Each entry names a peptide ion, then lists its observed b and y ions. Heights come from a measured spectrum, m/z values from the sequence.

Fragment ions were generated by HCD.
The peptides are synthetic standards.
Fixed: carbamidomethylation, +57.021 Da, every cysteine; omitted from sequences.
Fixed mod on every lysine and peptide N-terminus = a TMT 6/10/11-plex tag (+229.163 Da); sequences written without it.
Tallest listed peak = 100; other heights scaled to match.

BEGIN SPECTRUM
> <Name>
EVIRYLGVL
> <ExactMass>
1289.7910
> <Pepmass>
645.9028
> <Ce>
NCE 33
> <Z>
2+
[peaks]
(132.1019, 12) y1
(231.1703, 16) y2
(288.1918, 4) y3
(359.2128, 35) b1
(364.2368, 34) b4²⁺
(401.2758, 2) y4
(445.7685, 11) b5²⁺
(458.2812, 16) b2
(502.3105, 21) b6²⁺
(530.8213, 37) b7²⁺
(564.3392, 2) y5
(571.3653, 11) b3
(580.3555, 100) b8²⁺
(720.4403, 4) y6
(727.4664, 3) b4
(833.5244, 6) y7
(932.5928, 13) y8
(1003.6138, 2) b6
(1060.6353, 3) b7
END SPECTRUM

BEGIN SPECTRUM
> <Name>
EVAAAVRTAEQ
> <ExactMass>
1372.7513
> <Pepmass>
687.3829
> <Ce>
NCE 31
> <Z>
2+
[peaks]
(147.0764, 20) y1
(276.1190, 7) y2
(347.1561, 3) y3
(359.2128, 75) b1
(448.2038, 4) y4
(458.2812, 37) b2
(463.7847, 31) b7²⁺
(514.3085, 10) b8²⁺
(529.3184, 22) b3
(549.8271, 11) b9²⁺
(600.3555, 30) b4
(604.3049, 5) y5
(614.3484, 100) b10²⁺
(671.3926, 17) b5
(703.3734, 4) y6
(770.4610, 9) b6
(774.4105, 5) y7
(845.4476, 8) y8
(916.4847, 16) y9
(1015.5531, 17) y10
END SPECTRUM

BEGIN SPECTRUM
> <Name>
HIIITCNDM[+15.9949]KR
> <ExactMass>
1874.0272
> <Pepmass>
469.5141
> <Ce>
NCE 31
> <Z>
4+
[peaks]
(175.1190, 8) y1
(184.1182, 5) b1²⁺
(240.6602, 11) b2²⁺
(266.6920, 1) y2²⁺
(297.2023, 13) b3²⁺
(340.2097, 8) y3²⁺
(353.7443, 2) b4²⁺
(367.2291, 90) b1
(390.5250, 2) y7³⁺
(397.7232, 2) y4²⁺
(404.2681, 1) b5²⁺
(454.7447, 8) y5²⁺
(480.3132, 100) b2
(534.7600, 22) y6²⁺
(585.2839, 83) y7²⁺
(593.3973, 40) b3
(641.8259, 90) y8²⁺
(698.3679, 15) y9²⁺
(706.4813, 4) b4
END SPECTRUM

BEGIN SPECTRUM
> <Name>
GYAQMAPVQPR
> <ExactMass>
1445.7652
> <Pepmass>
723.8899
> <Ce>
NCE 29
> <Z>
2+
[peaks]
(175.1190, 29) y1
(272.1717, 47) y2
(287.1917, 32) b1
(400.2303, 10) y3
(450.2550, 37) b2
(521.2921, 34) b3
(596.3515, 60) y5
(649.3507, 52) b4
(667.3886, 33) y6
(780.3912, 51) b5
(798.4291, 30) y7
(851.4283, 100) b6
(926.4877, 23) y8
(948.4811, 7) b7
(997.5248, 32) y9
(1047.5494, 24) b8
(1160.5881, 10) y10
(1175.6080, 26) b9
END SPECTRUM

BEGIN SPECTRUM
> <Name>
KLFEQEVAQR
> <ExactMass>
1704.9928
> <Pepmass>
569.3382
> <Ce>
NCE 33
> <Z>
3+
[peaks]
(175.1190, 54) y1
(294.2177, 27) b1²⁺
(303.1775, 4) y2
(350.7597, 30) b2²⁺
(374.2146, 10) y3
(424.2939, 32) b3²⁺
(473.2831, 26) y4
(488.8152, 52) b4²⁺
(552.8445, 35) b5²⁺
(587.4281, 3) b1
(602.3256, 10) y5
(617.3658, 100) b6²⁺
(666.9000, 48) b7²⁺
(700.5121, 2) b2
(702.4186, 36) b8²⁺
(730.3842, 17) y6
(766.4479, 20) b9²⁺
(859.4268, 11) y7
(1006.4952, 8) y8
(1119.5793, 5) y9
END SPECTRUM